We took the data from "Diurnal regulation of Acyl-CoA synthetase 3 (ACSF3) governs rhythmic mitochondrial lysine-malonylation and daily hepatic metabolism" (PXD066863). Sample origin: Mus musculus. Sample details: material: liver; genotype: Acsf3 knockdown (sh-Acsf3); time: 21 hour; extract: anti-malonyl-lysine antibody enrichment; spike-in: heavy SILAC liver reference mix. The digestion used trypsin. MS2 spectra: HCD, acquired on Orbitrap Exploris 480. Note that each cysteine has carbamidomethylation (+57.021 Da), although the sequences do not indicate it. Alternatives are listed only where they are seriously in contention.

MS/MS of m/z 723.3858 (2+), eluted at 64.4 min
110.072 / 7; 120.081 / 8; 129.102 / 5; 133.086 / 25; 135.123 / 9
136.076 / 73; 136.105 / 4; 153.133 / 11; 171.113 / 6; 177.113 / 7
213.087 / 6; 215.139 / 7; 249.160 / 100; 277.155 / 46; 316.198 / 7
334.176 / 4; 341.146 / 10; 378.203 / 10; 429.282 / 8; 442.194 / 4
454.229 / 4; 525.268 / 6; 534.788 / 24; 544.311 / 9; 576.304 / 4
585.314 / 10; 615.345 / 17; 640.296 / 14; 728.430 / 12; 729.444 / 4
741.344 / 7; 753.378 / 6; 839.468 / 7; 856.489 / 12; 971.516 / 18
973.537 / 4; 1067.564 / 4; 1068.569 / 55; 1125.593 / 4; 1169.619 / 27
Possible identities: {"YITPDQLADLYK(+6)": 0.99}
PTMs: a heavy SILAC label on K12; Chemical formula: C61[13C]6H102N14O21; Monoisotopic mass: 1444.7545 Da; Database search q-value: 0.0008; Taxon: Mus musculus; Measured neutral mass: 1444.757 Da; Residues the ladder does not order: Y1-I2
Ions assigned: 249.160 (a2), 136.076 (imm. Y), 1068.569 (y9), 277.155 (b2), 1169.619 (y10), 534.788 (y9^2), 971.516 (y8), 615.345 (y5), 640.296 (internal PDQLAD), 856.489 (y7), 728.430 (y6), 153.133 (y1), 341.146 (internal PDQ), 378.203 (b3), 585.314 (y10^2), 544.311 (y4), 135.123 (y1-H2O), 429.282 (y3), 316.198 (y2), 215.139 (internal IT), 839.468 (y7-NH3), 213.087 (internal PD), 525.268 (internal PDQLA), 136.105 (y1-NH3), 576.304 (y10-H2O^2), 454.229 (internal PDQL), 442.194 (internal TPDQ)